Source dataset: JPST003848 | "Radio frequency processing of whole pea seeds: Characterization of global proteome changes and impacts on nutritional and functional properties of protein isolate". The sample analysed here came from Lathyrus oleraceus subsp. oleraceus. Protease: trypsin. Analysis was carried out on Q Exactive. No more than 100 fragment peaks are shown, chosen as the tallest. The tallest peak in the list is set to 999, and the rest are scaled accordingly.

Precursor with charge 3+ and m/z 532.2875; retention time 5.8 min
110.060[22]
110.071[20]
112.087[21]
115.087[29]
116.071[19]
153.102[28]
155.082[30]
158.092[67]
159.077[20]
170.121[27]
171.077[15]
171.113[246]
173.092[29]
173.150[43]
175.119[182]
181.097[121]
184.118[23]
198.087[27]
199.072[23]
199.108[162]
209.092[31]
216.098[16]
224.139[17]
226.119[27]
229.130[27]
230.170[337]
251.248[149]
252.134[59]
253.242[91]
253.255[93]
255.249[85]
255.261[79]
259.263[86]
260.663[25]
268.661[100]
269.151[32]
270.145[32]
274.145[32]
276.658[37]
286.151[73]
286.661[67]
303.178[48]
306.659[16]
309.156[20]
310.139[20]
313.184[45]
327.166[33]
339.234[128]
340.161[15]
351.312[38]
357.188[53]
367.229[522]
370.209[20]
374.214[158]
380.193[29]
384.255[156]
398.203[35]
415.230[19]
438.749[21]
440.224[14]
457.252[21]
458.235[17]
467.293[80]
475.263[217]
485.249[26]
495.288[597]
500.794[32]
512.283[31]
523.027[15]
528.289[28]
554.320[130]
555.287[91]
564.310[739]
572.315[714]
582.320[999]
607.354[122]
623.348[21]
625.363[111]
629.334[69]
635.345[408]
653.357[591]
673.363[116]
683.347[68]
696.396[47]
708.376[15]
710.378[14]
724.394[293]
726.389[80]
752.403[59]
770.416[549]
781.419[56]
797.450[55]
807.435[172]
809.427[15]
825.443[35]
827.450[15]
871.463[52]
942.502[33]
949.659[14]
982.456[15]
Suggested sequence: [+229.1629]-HQSAATPTPTAGAR (99%)
Modifications: a TMT 6/10/11-plex tag on the N-terminus
Elemental formula: C64[13C]4H112N21[15N]O22
Precursor error: -1.2 ppm
Share of listed intensity explained: 80%
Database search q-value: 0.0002
Source protein: Universal stress protein phos34 (KIW84_044052, A0A9D5ASI6)
Location: 29-42
Taxon: Pisum sativum
Measured neutral mass: 1593.841 Da
Fragment annotation: 110.071 = imm(H), 112.087 = imm(R-NH3), 155.082 = int AT-H2O, 158.092 = y1-NH3, 159.077 = int SA, 171.113 = int TP-CO, 173.092 = int AT, 175.119 = y1, 181.097 = int TP-H2O, 184.118 = b1^2, 198.087 = int QS-H2O, 199.108 = int TP, 216.098 = int QS, 229.130 = y2-NH3, 230.170 = tag ion, 252.134 = int ATP-H2O, 270.145 = int ATP, 286.151 = y3-NH3, 286.661 = y6^2, 303.178 = y3, 327.166 = int PTAG, 339.234 = a1, 357.188 = y4-NH3, 367.229 = b1, 374.214 = y4, 398.203 = int PTAGA, 457.252 = y5-H2O, 458.235 = y5-NH3, 467.293 = a2, 475.263 = y5, 495.288 = b2, 554.320 = a3, 555.287 = y6-NH3, 564.310 = b3-H2O, 572.315 = y6, 582.320 = b3, 625.363 = a4, 635.345 = b4-H2O, 653.357 = b4, 673.363 = y7, 696.396 = a5, 724.394 = b5, 752.403 = y8-H2O, 770.416 = y8, 797.450 = a6, 807.435 = b6-H2O, 825.443 = b6, 871.463 = y9, 942.502 = y10